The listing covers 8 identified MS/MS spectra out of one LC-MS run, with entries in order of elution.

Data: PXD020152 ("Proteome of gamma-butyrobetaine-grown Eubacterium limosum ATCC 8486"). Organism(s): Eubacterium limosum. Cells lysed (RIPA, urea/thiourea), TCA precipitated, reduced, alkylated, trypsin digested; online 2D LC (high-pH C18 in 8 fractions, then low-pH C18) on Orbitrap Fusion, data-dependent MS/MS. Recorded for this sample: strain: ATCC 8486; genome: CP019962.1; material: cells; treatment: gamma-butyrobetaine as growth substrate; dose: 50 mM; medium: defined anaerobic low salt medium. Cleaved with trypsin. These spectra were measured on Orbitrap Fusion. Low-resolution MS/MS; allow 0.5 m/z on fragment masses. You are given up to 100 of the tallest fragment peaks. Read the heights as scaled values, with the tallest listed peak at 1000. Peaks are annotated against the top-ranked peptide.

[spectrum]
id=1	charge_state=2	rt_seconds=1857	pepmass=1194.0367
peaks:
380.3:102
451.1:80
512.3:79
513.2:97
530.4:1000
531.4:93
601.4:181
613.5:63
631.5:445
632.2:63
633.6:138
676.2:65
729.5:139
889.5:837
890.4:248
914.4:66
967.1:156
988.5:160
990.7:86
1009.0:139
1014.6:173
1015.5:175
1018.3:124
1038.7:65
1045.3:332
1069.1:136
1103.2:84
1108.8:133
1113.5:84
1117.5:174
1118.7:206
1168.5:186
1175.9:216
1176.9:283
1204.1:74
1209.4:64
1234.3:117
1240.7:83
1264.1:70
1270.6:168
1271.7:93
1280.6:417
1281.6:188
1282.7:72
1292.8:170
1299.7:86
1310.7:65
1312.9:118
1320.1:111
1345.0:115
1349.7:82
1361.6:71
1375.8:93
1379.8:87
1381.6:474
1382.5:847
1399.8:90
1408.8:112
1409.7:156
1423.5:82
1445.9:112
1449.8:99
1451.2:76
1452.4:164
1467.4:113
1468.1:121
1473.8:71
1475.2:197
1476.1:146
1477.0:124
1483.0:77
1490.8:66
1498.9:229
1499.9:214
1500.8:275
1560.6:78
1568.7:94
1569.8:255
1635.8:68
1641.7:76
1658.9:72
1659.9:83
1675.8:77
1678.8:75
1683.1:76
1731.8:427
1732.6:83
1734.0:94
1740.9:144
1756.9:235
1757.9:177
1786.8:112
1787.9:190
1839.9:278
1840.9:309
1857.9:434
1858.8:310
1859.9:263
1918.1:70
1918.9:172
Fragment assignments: 530.4 = y4, 889.5 = y7, 1381.6 = b12-18, 1857.9 = b16, 1731.8 = y13, 1280.6 = y10, 1858.8 = b16 iso1, 1840.9 = b16-18 iso1, 1839.9 = b16-18, 890.4 = y7 iso1, 1498.9 = b13, 1499.9 = b13 iso1, 1281.6 = y10 iso1, 601.4 = y5, 1117.5 = y9, 1270.6 = b11, 988.5 = y8, 729.5 = y6, 1786.8 = b15, 1408.8 = y11, 1568.7 = y12, 1271.7 = b11 iso1, 531.4 = y4 iso1, 1399.8 = b12, 1732.6 = y13 iso1, 1659.9 = b14 iso1, 512.3 = y4-18, 1641.7 = b14-17, 1658.9 = b14
Proposed peptides:
#1 GIELGSVYC(cam)QYEVC(cam)QAPEER - almost certain, 99%
Chemical formula: C101H155N27O36S2
Precursor mass error: +0.8 ppm
Share of listed intensity explained: 42%
From protein: Sel1 repeat family protein (B2M23_07945, A0AAC9QTT3)
Species: Eubacterium limosum

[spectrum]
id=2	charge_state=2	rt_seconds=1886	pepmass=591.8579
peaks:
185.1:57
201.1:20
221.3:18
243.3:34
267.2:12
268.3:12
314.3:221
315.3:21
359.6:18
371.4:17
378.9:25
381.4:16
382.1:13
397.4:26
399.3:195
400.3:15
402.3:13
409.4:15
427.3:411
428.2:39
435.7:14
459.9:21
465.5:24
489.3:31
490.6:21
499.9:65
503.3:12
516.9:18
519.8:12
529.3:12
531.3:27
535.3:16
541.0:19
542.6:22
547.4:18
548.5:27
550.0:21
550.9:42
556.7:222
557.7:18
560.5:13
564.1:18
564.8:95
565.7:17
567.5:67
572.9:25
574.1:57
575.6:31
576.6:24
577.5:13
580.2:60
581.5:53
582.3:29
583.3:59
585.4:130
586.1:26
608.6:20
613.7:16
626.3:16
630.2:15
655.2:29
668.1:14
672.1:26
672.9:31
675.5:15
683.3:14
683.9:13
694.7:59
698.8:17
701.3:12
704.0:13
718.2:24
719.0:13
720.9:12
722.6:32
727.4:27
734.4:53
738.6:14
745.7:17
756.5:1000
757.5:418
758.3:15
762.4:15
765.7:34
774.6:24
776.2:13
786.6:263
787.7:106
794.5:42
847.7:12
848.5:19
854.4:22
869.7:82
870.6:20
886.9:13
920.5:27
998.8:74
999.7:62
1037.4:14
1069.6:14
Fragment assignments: 756.5 = y8, 757.5 = y8 iso1, 427.3 = b4, 314.3 = b3, 399.3 = a4, 585.4 = y6-17, 869.7 = y9, 998.8 = y10, 499.9 = y10^2, 694.7 = b7, 185.1 = b2, 581.5 = b6, 428.2 = b4 iso1, 243.3 = y2-17, 489.3 = y5, 378.9 = y8^2, 870.6 = y9 iso1
Proposed peptides:
#1 LAEIPGISAALK - almost certain, 99%
Chemical formula: C54H95N13O16
Precursor mass error: -0.6 ppm
Share of listed intensity explained: 54%
From protein: Putative competence-damage inducible protein (cinA, A0AAC9W4G7)
Species: Eubacterium limosum

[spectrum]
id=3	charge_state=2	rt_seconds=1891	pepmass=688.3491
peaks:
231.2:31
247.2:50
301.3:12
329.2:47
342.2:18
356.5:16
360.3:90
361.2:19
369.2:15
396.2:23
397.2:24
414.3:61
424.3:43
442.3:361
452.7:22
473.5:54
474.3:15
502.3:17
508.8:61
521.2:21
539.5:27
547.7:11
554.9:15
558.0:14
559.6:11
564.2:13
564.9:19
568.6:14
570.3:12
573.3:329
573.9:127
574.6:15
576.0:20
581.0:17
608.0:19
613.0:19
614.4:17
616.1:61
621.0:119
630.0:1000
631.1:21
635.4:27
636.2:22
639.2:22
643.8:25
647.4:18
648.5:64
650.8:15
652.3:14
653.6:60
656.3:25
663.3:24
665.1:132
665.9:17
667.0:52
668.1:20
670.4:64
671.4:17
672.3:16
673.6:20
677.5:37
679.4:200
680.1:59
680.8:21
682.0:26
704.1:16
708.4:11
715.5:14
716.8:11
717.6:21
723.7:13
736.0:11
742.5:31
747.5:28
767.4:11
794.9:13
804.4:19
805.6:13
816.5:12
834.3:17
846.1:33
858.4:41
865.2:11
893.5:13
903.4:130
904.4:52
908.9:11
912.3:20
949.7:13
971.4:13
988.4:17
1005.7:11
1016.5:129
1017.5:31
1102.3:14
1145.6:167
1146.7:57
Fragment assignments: 630.0 = b12^2, 573.3 = b11^2, 679.4 = p-18^2, 1145.6 = b11, 903.4 = b9, 1016.5 = b10, 621.0 = b12-18^2, 360.3 = y3, 1146.7 = b11 iso1, 473.5 = y4, 904.4 = b9 iso1, 329.2 = b3, 231.2 = y2, 1017.5 = b10 iso1, 361.2 = y3 iso1, 474.3 = y4 iso1
Proposed peptides:
#1 RGDGAEM(ox)AVIELV - almost certain, 99%
Chemical formula: C57H98N16O21S
Precursor mass error: +1.7 ppm
Share of listed intensity explained: 50%
From protein: Large ribosomal subunit protein bL17 (rplQ, A0AAC9QT67)
Species: Eubacterium limosum

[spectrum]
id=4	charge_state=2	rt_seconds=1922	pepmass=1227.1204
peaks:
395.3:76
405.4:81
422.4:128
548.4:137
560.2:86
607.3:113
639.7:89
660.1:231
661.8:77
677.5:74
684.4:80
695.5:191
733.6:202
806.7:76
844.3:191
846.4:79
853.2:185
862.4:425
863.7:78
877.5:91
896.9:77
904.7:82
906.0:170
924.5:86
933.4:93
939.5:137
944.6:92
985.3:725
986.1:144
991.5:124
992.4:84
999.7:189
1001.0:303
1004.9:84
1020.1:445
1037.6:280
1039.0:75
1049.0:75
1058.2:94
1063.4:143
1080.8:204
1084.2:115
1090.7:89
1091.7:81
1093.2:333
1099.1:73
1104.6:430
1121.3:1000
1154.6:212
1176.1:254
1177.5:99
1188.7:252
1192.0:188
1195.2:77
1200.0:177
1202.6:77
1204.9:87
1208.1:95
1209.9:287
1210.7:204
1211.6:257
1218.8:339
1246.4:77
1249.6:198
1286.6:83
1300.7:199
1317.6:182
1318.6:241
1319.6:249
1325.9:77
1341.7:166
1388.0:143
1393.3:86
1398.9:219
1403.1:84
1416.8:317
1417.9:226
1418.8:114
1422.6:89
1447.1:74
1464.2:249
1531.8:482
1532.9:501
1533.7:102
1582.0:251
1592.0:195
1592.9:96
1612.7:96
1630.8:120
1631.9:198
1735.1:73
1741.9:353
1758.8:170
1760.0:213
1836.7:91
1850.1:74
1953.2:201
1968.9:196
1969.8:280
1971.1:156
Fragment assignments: 1121.3 = y20^2, 985.3 = y17^2, 1532.9 = y13 iso1, 1531.8 = y13, 862.4 = y7, 1741.9 = y15-17, 1416.8 = y12, 1037.6 = b10, 1969.8 = y17 iso1, 1417.9 = y12 iso1, 1760.0 = y15 iso1, 1968.9 = y17, 1592.0 = b15, 695.5 = b7, 844.3 = y7-18, 1317.6 = y11, 1758.8 = y15, 422.4 = y3, 1630.8 = y14, 1612.7 = y14-18, 1592.9 = b15 iso1, 904.7 = b9-18, 677.5 = b7-18
Proposed peptides:
#1 LVGNTPIQVDVTLLQSDTHDC(cam)K - almost certain, 98%
Chemical formula: C104H173N29O37S
Precursor mass error: -0.2 ppm
Share of listed intensity explained: 36%

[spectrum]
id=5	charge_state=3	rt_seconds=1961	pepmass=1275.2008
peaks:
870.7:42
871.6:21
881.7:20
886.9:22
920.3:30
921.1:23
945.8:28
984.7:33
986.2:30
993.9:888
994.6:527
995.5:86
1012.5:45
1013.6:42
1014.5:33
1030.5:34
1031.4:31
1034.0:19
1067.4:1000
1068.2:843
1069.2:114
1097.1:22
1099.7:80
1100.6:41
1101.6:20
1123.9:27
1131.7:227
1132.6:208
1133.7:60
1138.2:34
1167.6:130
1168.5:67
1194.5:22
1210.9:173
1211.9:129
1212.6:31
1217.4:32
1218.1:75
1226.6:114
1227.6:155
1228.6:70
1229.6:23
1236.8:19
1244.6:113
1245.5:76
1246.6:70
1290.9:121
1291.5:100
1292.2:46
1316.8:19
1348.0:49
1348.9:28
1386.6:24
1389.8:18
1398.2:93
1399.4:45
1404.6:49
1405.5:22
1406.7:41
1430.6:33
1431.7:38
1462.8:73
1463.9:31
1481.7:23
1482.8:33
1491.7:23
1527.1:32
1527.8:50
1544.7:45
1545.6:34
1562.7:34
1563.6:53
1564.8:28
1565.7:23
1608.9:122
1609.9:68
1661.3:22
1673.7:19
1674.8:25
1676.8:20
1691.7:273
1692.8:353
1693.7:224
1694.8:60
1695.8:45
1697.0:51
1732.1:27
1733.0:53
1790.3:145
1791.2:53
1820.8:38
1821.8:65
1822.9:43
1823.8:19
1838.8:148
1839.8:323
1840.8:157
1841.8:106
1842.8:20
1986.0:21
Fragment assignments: 1067.4 = y20^2, 993.9 = y19^2, 1692.8 = b14 iso1, 1691.7 = b14, 1131.7 = y21^2, 1210.9 = y23^2, 1838.8 = b15 or b33^2, 1290.9 = y24^2, 1226.6 = b10-18, 1244.6 = b10, 1099.7 = y11, 1245.5 = b10 iso1, 1404.6 = b11, 1544.7 = b13-18, 1100.6 = y11 iso1, 1820.8 = b15-18, 1545.6 = b13-18 iso1, 1030.5 = b8, 1562.7 = b13, 1430.6 = y14, 1386.6 = b11-18, 1491.7 = b12, 1405.5 = b11 iso1, 1986.0 = y19
Proposed peptides:
#1 C(cam)GEYVYEETIC(cam)SAEFPQGC(cam)IDSESPKPDAAADVE - highly likely, 90%
Chemical formula: C161H239N39O63S3
Precursor mass error: -1.4 ppm
Share of listed intensity explained: 41%
From protein: Uncharacterized protein (B2M23_10475, A0AAC9QUH8)
Species: Eubacterium limosum

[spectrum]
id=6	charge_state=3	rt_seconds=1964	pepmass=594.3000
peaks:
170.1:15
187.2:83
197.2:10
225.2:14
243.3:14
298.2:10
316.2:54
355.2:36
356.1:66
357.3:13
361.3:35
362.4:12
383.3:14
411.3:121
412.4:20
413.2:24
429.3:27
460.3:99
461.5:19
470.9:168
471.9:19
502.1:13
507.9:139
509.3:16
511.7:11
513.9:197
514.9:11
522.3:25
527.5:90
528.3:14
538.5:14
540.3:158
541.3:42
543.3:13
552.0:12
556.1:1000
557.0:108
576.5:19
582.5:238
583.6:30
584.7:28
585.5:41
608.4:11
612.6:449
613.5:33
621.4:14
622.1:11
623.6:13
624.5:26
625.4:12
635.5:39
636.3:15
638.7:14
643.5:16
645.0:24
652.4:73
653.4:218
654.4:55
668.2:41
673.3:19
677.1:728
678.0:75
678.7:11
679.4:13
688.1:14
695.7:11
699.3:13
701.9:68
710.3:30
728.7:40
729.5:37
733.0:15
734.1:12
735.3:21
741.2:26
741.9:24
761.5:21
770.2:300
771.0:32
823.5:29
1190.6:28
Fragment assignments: 556.1 = y9^2, 677.1 = y11^2, 612.6 = y10^2, 770.2 = y13^2, 653.4 = b6-18, 513.9 = y13^3, 470.9 = y7^2, 540.3 = b5-18, 411.3 = b4-18, 460.3 = y3, 527.5 = y8^2, 652.4 = b12-18^2, 701.9 = b13-18^2, 654.4 = b6-18 iso1, 541.3 = b5-18 iso1, 361.3 = y2, 710.3 = b7-18, 823.5 = b8-18, 1190.6 = b11-18, 429.3 = b4, 741.2 = y12^2, 461.5 = y3 iso1, 362.4 = y2 iso1
Proposed peptides:
#1 ELGEELGLDHDLVWR - almost certain, 99%
Chemical formula: C79H121N21O26
Precursor mass error: -0.6 ppm
Share of listed intensity explained: 69%

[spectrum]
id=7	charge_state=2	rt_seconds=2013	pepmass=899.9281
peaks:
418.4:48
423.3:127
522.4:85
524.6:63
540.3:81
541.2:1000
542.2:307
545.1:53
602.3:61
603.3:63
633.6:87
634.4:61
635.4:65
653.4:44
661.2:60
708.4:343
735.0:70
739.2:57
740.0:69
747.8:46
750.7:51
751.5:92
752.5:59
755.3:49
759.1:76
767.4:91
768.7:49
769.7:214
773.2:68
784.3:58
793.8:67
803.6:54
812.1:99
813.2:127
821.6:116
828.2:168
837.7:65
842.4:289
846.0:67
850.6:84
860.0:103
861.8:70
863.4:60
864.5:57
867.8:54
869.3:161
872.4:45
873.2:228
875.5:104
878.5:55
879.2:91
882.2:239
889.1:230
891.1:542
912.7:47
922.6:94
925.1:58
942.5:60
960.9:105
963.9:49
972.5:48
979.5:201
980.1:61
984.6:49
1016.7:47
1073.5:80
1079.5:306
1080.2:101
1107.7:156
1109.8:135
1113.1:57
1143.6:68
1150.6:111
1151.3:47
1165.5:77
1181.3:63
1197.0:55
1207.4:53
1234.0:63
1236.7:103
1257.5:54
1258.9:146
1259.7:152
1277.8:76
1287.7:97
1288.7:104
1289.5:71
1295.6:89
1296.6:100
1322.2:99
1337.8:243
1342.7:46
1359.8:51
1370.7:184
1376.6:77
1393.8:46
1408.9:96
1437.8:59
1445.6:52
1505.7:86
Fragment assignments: 891.1 = p-18^2, 708.4 = y6, 1337.8 = y12, 979.5 = y9, 1107.7 = y10, 1259.7 = b12-18, 423.3 = y3, 821.6 = y7, 875.5 = y8-17, 1236.7 = y11, 1408.9 = y13, 1505.7 = b14-18, 522.4 = y4, 1073.5 = b10-18, 1376.6 = b13, 1277.8 = b12, 1359.8 = b13-17
Proposed peptides:
#1 ENFATEQSAIDAVFEK - almost certain, 99%
Chemical formula: C79H119N19O29
Precursor mass error: -0.3 ppm
Share of listed intensity explained: 24%

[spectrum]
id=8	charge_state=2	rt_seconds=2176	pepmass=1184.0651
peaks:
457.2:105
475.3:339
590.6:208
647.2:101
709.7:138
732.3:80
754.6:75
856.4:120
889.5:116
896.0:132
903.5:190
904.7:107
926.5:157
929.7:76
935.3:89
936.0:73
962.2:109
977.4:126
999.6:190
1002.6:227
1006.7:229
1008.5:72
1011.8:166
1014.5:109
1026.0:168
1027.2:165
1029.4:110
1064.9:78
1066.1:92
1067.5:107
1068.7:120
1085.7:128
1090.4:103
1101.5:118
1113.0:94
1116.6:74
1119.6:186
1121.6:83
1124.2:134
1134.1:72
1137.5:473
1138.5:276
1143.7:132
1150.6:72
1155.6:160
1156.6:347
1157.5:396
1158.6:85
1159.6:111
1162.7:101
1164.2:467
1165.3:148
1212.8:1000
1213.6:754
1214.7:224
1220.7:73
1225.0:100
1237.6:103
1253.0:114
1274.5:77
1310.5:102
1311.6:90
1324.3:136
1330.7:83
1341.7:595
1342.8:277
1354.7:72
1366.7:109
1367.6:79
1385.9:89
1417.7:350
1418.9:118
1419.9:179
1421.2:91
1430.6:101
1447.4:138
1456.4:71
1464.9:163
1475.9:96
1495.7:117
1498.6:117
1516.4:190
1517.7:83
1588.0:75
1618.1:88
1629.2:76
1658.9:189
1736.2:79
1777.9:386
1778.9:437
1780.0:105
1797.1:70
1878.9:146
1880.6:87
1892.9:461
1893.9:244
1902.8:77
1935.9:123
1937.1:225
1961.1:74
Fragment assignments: 1212.8 = y12, 1213.6 = y12 iso1, 1341.7 = y13, 1137.5 = b10-18, 1892.9 = b17, 1778.9 = y16 iso1, 1777.9 = y16, 475.3 = y5, 1342.8 = y13 iso1, 1138.5 = b10-18 iso1, 1893.9 = b17 iso1, 1002.6 = y10, 903.5 = y9, 1155.6 = b10, 1878.9 = y17, 1935.9 = y18, 889.5 = y16^2, 732.3 = b7-18, 1008.5 = b9-18
Proposed peptides:
#1 TGC(cam)IGTC(cam)YLEPIVDVVDPSGSK - almost certain, 99%
Chemical formula: C101H163N25O36S2
Precursor mass error: +0.9 ppm
Share of listed intensity explained: 38%